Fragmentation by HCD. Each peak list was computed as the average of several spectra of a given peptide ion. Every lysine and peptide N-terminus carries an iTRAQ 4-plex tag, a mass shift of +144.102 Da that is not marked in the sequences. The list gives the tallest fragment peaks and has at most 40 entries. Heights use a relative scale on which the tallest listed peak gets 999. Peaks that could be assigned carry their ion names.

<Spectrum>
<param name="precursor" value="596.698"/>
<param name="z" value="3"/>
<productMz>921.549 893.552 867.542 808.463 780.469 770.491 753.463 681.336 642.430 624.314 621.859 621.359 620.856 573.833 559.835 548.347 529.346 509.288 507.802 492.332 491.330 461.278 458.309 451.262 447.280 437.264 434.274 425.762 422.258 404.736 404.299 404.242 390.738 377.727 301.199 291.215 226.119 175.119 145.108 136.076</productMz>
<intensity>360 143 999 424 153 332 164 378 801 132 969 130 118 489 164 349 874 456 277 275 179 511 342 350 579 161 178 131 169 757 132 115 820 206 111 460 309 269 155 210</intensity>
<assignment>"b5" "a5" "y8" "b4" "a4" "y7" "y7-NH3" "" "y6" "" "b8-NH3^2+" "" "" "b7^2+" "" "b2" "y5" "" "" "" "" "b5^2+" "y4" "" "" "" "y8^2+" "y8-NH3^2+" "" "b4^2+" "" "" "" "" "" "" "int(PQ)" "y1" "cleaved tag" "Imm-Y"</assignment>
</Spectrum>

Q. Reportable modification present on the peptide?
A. No, there is none to report.

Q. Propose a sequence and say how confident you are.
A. MKPYLPQIAGILR (99%)

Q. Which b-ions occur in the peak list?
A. b2, b4, b5 and b7.